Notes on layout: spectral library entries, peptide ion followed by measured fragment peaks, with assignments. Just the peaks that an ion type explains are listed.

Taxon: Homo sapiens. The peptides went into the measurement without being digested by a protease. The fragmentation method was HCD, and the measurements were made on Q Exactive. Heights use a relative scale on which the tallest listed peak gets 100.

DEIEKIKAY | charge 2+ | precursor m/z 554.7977
	mz 136.075 abund 32 immonium Y
	mz 182.081 abund 33 y1+
	mz 215.139 abund 9 EI-CO internal
	mz 217.082 abund 91 a2+
	mz 243.134 abund 17 EI internal
	mz 245.077 abund 95 b2+
	mz 253.118 abund 19 y2+
	mz 358.161 abund 12 b3+
	mz 371.229 abund 8 IEK internal
	mz 381.213 abund 19 y3+
	mz 432.763 abund 20 y7++
	mz 464.260 abund 14 b8++
	mz 487.202 abund 7 b4+
	mz 488.283 abund 13 y8-H2O++
	mz 494.295 abund 8 y4+
	mz 497.284 abund 7 y8++
	mz 545.798 abund 100 parent-H2O++
	mz 622.392 abund 19 y5+
	mz 728.382 abund 15 b6+
	mz 733.424 abund 6 y6-H2O+
	mz 751.434 abund 33 y6+
	mz 864.521 abund 19 y7+
P(correct): 0.99

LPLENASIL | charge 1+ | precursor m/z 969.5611
	mz 183.149 abund 24 a2+
	mz 186.087 abund 8 NA internal
	mz 201.123 abund 6 SI internal
	mz 211.144 abund 39 b2+
	mz 297.119 abund 5 ENA-H2O internal
	mz 315.130 abund 9 ENA internal
	mz 324.228 abund 15 b3+
	mz 340.186 abund 58 PLE internal
	mz 386.203 abund 7 NASI internal
	mz 402.161 abund 6 ENAS internal
	mz 425.275 abund 10 a4+
	mz 428.214 abund 6 LENA internal
	mz 453.270 abund 45 b4+
	mz 454.229 abund 34 PLEN internal
	mz 499.287 abund 6 y5-H2O+
	mz 525.266 abund 62 PLENA internal
	mz 539.320 abund 8 a5+
	mz 550.286 abund 18 b5-NH3+
	mz 567.314 abund 42 b5+
	mz 610.358 abund 37 a6+
	mz 612.298 abund 19 PLENAS internal
	mz 620.343 abund 5 b6-H2O+
	mz 621.324 abund 22 b6-NH3+
	mz 638.350 abund 79 b6+
	mz 697.388 abund 16 a7+
	mz 707.371 abund 100 b7-H2O+
	mz 708.356 abund 30 b7-NH3+
	mz 725.382 abund 70 b7+
	mz 810.470 abund 24 a8+
	mz 820.455 abund 60 b8-H2O+
	mz 821.440 abund 24 b8-NH3+
	mz 838.466 abund 44 b8+
	mz 839.454 abund 6 y8-NH3+
	mz 856.477 abund 26 y8+
	mz 951.549 abund 14 parent-H2O+
	mz 952.536 abund 12 parent-NH3+
P(correct): 0.99

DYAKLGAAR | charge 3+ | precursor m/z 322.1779
	mz 112.087 abund 8 immonium R-NH3
	mz 136.075 abund 59 immonium Y
	mz 159.101 abund 70 y3++
	mz 175.119 abund 20 y1+
	mz 246.156 abund 16 y2+
	mz 251.102 abund 84 a2+
	mz 308.200 abund 21 y6++
	mz 317.193 abund 13 y3+
	mz 343.719 abund 27 y7++
	mz 374.214 abund 65 y4+
	mz 487.298 abund 100 y5+
P(correct): 0.99